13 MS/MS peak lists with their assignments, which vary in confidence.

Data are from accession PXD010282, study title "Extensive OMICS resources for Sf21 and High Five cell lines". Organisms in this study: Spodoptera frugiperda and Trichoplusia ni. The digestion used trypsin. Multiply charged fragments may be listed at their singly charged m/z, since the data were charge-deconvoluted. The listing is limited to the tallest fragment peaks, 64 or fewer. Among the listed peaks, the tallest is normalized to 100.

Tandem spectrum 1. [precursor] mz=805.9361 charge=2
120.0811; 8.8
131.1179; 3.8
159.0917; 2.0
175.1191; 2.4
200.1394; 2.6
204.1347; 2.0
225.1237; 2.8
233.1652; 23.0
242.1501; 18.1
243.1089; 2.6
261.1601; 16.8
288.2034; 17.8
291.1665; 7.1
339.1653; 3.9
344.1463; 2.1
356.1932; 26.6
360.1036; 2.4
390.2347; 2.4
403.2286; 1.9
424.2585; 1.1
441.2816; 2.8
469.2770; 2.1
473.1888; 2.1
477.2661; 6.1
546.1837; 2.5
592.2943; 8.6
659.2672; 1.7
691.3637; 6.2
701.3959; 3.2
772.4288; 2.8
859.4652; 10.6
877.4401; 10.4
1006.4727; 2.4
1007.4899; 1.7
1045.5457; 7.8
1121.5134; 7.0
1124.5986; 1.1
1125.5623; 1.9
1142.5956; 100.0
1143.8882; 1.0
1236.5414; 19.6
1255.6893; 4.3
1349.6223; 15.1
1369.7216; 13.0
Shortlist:
1. LQNLPWSANALDIR [0.99]
Chemical formula: C72H115N21O21; Calculated mass: 1609.8576 Da; Mass error: +0.0 ppm; Bond coverage: 10 of 13; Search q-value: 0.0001
Peaks accounted for: y_1 = 175.1191, y_2 = 288.2034, y_3 = 403.2286, y_6 = 701.3959, y_7 = 772.4288, y_8 = 859.4652, y_9 = 1045.5457, y_10 = 1142.5956, y_11 = 1255.6893, y_12 = 1369.7216, b_2 = 242.1501, b_3 = 356.1932, b_4 = 469.2770, y_10-17 = 1125.5623, b_2-17 = 225.1237, b_3-17 = 339.1653, b_9-17 = 1007.4899, a_4 = 441.2816, int(QN) = 243.1089, immonium W = 159.0917

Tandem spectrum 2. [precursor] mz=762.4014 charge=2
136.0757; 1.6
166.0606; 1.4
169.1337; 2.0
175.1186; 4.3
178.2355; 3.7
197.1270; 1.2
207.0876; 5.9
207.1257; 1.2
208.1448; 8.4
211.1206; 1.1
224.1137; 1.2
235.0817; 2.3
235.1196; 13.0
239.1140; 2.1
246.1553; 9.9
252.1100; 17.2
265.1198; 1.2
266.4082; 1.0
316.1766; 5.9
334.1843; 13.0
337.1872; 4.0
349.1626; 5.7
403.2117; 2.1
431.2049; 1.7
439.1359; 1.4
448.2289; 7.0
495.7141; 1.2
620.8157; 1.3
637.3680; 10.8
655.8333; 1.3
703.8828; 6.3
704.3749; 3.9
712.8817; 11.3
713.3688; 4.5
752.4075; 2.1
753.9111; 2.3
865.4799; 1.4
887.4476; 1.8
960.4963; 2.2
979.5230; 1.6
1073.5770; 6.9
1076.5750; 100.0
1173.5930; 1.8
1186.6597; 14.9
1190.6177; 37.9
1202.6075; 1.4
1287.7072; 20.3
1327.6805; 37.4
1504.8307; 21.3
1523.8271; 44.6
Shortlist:
1. VPHNPNIDTLTFR [0.99]
Chemical formula: C68H106N20O20; Calculated mass: 1522.7892 Da; Mass error: -0.6 ppm; Bond coverage: 10 of 12; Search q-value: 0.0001; Species: Trichoplusia ni
Peaks accounted for: y_1 = 175.1186, y_5 = 637.3680, y_6 = 752.4075, y_7 = 865.4799, y_8 = 979.5230, y_9 = 1076.5750, y_10 = 1190.6177, y_11 = 1327.6805, y_12^2 = 712.8817, b_2 = 197.1270, b_3 = 334.1843, b_4 = 448.2289, b_8 = 887.4476, b_11 = 1202.6075, y_10-17 = 1173.5930, y_11-17^2 = 655.8333, b_3-18 = 316.1766, b_4-17 = 431.2049, a_2 = 169.1337, int(PH-28) = 207.1257, int(HN-28) = 224.1137, int(PH) = 235.1196, int(HN) = 252.1100, int(PHN) = 349.1626

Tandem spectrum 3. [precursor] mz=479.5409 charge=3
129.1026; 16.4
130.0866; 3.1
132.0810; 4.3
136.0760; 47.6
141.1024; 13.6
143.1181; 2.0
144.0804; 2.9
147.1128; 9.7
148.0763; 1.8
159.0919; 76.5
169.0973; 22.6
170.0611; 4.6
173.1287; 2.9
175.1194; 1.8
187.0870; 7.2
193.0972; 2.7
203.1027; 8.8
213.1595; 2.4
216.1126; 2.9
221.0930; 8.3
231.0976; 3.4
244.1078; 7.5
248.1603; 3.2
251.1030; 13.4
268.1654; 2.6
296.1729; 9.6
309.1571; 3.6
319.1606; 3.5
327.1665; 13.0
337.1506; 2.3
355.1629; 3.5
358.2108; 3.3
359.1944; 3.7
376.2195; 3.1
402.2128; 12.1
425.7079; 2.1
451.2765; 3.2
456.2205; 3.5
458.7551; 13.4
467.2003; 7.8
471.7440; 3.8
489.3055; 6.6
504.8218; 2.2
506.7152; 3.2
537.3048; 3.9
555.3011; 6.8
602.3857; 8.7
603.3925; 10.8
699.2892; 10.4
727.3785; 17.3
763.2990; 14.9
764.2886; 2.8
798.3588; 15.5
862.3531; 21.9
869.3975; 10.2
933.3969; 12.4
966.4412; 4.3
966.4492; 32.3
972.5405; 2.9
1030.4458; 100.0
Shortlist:
1. YGWPAVC[+57.0215]M[+15.9949]HGDK [0.99]
Chemical formula: C63H89N17O18S2; Calculated mass: 1435.6013 Da; Mass error: -0.3 ppm; Bond coverage: 8 of 11; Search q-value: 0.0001
Peaks accounted for: y_1 = 147.1128, y_3 = 319.1606, y_4 = 456.2205, y_6 = 763.2990, y_7 = 862.3531, y_8 = 933.3969, y_8^2 = 467.2003, y_9 = 1030.4458, b_2 = 221.0930, y_1-18 = 129.1026, y_1-17 = 130.0866, y_6-64 = 699.2892, y_7-64 = 798.3588, y_8-64 = 869.3975, y_9-64 = 966.4492, y_9-18^2 = 506.7152, a_2 = 193.0972, int(PA-28) = 141.1024, int(PA) = 169.0973, int(GW-28) = 216.1126, int(GW) = 244.1078, int(PAV) = 268.1654, immonium Y = 136.0760, immonium W = 159.0919

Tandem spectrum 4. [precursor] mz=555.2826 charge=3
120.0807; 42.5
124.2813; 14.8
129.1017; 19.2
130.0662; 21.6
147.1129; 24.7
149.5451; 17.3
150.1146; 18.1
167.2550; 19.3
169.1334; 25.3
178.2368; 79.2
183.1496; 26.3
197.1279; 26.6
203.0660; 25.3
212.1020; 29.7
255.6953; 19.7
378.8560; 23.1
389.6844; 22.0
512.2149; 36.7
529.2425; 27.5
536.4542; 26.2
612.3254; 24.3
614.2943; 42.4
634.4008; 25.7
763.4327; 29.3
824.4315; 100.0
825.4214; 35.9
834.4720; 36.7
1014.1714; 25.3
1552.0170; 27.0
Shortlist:
1. PNPYGVSDAEFNIIK [0.90]
Chemical formula: C76H114N18O24; Calculated mass: 1662.8253 Da; Mass error: +0.4 ppm; Bond coverage: 6 of 14; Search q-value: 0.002; Species: Trichoplusia ni
Peaks accounted for: y_1 = 147.1129, y_5 = 634.4008, y_6 = 763.4327, y_7 = 834.4720, b_2 = 212.1020, b_5 = 529.2425, y_1-18 = 129.1017, b_5-17 = 512.2149, immonium F = 120.0807

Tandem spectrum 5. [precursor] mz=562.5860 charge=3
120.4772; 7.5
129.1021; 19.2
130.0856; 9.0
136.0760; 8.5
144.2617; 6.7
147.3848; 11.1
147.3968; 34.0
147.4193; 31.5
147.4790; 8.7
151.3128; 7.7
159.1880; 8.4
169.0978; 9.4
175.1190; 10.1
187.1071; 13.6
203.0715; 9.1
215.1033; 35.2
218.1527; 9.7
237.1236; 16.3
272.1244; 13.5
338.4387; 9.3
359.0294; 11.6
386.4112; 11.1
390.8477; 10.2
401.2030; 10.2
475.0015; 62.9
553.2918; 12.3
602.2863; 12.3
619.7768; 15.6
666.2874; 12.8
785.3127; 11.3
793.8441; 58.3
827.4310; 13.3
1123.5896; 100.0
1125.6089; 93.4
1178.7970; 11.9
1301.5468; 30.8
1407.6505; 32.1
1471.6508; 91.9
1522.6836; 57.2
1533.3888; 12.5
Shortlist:
1. VDGLNDDYKM[+15.9949]ESQR [0.90]
Chemical formula: C68H108N20O28S; Calculated mass: 1684.7363 Da; Mass error: -0.1 ppm; Bond coverage: 6 of 13; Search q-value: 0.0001
Peaks accounted for: y_1 = 175.1190, y_5 = 666.2874, y_10 = 1301.5468, y_12 = 1471.6508, y_13^2 = 793.8441, b_2 = 215.1033, b_3 = 272.1244, y_5-64 = 602.2863, y_12-64 = 1407.6505, y_13-64 = 1522.6836, a_2 = 187.1071, immonium Y = 136.0760

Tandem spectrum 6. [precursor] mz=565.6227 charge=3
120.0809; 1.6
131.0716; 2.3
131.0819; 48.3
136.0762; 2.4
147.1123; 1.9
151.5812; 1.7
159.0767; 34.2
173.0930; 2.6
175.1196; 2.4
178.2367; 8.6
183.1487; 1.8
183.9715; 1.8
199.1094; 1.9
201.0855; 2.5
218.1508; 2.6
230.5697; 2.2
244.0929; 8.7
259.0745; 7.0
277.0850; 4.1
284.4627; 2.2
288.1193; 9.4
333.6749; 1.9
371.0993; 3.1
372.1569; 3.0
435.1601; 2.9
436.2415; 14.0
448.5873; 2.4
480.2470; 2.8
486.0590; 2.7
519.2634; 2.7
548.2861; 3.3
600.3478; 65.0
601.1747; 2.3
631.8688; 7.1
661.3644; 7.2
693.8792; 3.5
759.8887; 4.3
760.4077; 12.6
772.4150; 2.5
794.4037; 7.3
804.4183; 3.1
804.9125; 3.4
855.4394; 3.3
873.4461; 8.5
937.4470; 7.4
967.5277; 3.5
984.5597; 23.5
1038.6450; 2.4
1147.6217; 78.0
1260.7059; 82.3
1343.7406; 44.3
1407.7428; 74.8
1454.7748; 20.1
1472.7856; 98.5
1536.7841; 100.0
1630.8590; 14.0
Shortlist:
1. SAEM[+15.9949]LYLRDPLNTR [0.50]
2. SAEM[+15.9949]LYIRDPLNTR [0.50]
Peaks accounted for for the first candidate: y_1 = 175.1196, y_5 = 600.3478, y_7^2 = 436.2415, y_8 = 984.5597, y_9 = 1147.6217, y_10 = 1260.7059, y_11 = 1407.7428, y_12 = 1536.7841, y_13^2 = 804.4183, b_2 = 159.0767, b_3 = 288.1193, y_8-17 = 967.5277, y_11-64 = 1343.7406, y_12-64 = 1472.7856, y_12-18^2 = 759.8887, y_13-64^2 = 772.4150, a_2 = 131.0819, int(AE-28) = 173.0930, int(AE) = 201.0855, int(EM[+15.9949]-18) = 259.0745, int(EM[+15.9949]) = 277.0850, int(YLRD) = 548.2861, immonium Y = 136.0762

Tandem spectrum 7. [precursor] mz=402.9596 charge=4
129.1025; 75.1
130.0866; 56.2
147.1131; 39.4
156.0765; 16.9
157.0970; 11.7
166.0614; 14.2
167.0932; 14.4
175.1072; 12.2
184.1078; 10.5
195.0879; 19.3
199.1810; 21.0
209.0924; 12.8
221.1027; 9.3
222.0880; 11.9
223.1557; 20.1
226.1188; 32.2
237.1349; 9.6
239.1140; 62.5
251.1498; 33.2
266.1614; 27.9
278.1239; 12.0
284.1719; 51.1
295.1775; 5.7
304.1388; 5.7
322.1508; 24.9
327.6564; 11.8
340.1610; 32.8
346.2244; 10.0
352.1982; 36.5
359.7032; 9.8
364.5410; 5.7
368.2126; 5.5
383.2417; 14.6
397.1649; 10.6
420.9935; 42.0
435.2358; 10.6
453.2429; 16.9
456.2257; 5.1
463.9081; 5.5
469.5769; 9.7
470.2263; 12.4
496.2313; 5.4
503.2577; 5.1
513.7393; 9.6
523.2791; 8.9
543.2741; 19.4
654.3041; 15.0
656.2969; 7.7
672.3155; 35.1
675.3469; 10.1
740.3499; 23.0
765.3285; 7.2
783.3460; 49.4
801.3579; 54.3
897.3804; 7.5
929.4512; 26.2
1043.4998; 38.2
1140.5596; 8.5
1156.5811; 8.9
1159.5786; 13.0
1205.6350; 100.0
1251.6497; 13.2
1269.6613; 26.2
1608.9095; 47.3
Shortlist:
1. TTHLINKEEC[+57.0215]VHK [0.99]
Chemical formula: C68H113N21O22S; Calculated mass: 1607.8090 Da; Mass error: +0.2 ppm; Bond coverage: 12 of 12; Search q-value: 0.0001
Peaks accounted for: y_1 = 147.1131, y_2 = 284.1719, y_3 = 383.2417, y_4 = 543.2741, y_5 = 672.3155, y_6 = 801.3579, y_7 = 929.4512, y_8 = 1043.4998, y_9 = 1156.5811, y_10 = 1269.6613, y_11^3 = 469.5769, y_12^3 = 503.2577, b_3 = 340.1610, b_4 = 453.2429, y_1-18 = 129.1025, y_1-17 = 130.0866, y_2-18 = 266.1614, y_5-18 = 654.3041, y_5-18^2 = 327.6564, y_6-18 = 783.3460, y_7-18^2 = 456.2257, y_8-17^2 = 513.7393, y_10-18 = 1251.6497, b_3-18 = 322.1508, b_4-18 = 435.2358, a_2 = 175.1072, int(TH-18) = 221.1027, int(HL-28) = 223.1557, int(VH) = 237.1349, int(TH) = 239.1140, int(HL) = 251.1498, int(THL) = 352.1982, int(C[+57.0215]VH) = 397.1649

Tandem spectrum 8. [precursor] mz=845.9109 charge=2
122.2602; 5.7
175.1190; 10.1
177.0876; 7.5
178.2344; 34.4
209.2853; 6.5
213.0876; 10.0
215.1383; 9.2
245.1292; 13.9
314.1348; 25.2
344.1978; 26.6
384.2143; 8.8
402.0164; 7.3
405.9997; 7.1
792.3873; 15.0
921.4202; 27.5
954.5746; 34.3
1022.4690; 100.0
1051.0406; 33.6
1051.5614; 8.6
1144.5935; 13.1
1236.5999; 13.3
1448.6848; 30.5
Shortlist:
1. IEPDTLTEAMTQWR [0.90]
Chemical formula: C73H115N19O25S; Calculated mass: 1689.8032 Da; Mass error: +2.4 ppm; Bond coverage: 6 of 13; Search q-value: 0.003; Species: Trichoplusia ni
Peaks accounted for: y_1 = 175.1190, y_6 = 792.3873, y_7 = 921.4202, y_8 = 1022.4690, y_10 = 1236.5999, y_12 = 1448.6848, a_2 = 215.1383, int(PD) = 213.0876, int(PDT) = 314.1348

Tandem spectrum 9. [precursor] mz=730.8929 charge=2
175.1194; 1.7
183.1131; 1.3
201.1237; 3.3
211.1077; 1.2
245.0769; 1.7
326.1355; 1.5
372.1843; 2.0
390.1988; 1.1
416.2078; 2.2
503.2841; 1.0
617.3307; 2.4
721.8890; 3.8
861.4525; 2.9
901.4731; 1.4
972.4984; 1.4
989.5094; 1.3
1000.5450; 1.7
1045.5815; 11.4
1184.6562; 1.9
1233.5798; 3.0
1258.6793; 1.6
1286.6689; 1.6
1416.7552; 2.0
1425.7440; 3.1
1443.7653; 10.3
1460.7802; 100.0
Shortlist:
1. QMRPGAFLVNTAR [0.90]
Chemical formula: C63H105N21O17S; Calculated mass: 1459.7718 Da; Mass error: -0.4 ppm; Bond coverage: 4 of 12; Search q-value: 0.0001
Peaks accounted for: y_1 = 175.1194, y_10 = 1045.5815, b_3 = 416.2078, b_8 = 901.4731, b_9 = 1000.5450, b_12 = 1286.6689, y_11-17 = 1184.6562, a_12 = 1258.6793, precursor-18^2 = 721.8890, precursor = 1460.7802

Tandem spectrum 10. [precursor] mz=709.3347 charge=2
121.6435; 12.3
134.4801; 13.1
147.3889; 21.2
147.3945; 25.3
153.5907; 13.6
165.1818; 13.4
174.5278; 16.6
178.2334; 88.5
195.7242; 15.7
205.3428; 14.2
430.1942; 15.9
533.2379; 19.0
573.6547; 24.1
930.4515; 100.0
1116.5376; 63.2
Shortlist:
1. ETAPPANENM[+15.9949]TVK [0.60]
Peaks accounted for: y_10 = 1116.5376

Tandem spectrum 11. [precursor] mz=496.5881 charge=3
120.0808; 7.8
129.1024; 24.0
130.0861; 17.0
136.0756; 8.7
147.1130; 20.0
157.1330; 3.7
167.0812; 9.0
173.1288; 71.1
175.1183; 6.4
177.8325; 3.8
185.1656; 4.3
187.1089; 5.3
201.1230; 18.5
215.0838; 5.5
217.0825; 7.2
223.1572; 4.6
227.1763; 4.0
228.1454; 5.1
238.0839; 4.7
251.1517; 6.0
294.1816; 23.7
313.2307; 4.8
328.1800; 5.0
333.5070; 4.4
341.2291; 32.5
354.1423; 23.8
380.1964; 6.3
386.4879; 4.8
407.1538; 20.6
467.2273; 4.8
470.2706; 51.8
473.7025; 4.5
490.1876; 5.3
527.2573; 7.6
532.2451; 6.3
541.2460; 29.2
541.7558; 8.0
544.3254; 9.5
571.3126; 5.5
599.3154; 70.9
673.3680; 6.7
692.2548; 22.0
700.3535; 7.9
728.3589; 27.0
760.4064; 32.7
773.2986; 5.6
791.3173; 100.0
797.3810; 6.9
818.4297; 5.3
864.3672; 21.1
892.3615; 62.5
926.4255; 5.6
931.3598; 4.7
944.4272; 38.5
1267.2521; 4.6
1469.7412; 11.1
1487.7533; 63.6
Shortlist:
1. RALEEESEHIFK [0.99]
Chemical formula: C65H102N18O22; Calculated mass: 1486.7416 Da; Mass error: +0.6 ppm; Bond coverage: 10 of 11; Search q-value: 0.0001
Peaks accounted for: y_1 = 147.1130, y_2 = 294.1816, y_4 = 544.3254, y_5 = 673.3680, y_6 = 760.4064, b_2 = 228.1454, b_3 = 341.2291, b_4 = 470.2706, b_5 = 599.3154, b_6 = 728.3589, b_8 = 944.4272, b_9^2 = 541.2460, y_1-18 = 129.1024, y_1-17 = 130.0861, y_5-18^2 = 328.1800, b_7-18 = 797.3810, b_8-18 = 926.4255, b_9-18^2 = 532.2451, precursor = 1487.7533, int(ES) = 217.0825, int(HI-28) = 223.1572, int(HI) = 251.1517, int(SEH) = 354.1423, int(EHI) = 380.1964, int(SEHI) = 467.2273, immonium F = 120.0808

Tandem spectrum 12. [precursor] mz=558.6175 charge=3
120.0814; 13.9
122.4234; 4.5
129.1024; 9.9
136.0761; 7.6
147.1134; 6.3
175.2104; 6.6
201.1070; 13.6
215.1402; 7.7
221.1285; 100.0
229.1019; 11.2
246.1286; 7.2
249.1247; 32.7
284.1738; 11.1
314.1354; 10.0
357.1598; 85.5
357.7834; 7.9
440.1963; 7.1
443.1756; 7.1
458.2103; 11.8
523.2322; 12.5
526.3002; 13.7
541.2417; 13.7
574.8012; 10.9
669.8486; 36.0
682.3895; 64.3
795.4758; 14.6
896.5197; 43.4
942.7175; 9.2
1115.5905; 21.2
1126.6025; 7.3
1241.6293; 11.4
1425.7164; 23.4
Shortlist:
1. TFSPDTETLGVELHK [0.99]
Chemical formula: C74H116N18O26; Calculated mass: 1672.8308 Da; Mass error: -0.1 ppm; Bond coverage: 10 of 14; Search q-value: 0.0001; Species: Trichoplusia ni
Peaks accounted for: y_1 = 147.1134, y_2 = 284.1738, y_4 = 526.3002, y_6 = 682.3895, y_7 = 795.4758, y_8 = 896.5197, y_10 = 1126.6025, y_11 = 1241.6293, y_12^2 = 669.8486, y_13 = 1425.7164, b_2 = 249.1247, y_1-18 = 129.1024, a_2 = 221.1285, int(TL) = 215.1402, int(PDT) = 314.1354, int(PDTE) = 443.1756, immonium F = 120.0814

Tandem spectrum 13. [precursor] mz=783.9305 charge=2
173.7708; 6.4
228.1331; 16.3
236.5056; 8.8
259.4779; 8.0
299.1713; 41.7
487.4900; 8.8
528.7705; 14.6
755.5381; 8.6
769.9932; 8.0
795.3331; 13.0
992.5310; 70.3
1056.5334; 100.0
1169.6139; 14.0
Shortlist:
1. VQAVLPPALMM[+15.9949]APGR [0.45]
2. VQAVLPPALM[+15.9949]MAPGR [0.45]
Species: Trichoplusia ni
Peaks accounted for for the first candidate: y_10 = 1056.5334, y_10^2 = 528.7705, y_11 = 1169.6139, b_2 = 228.1331, b_3 = 299.1713, y_10-64 = 992.5310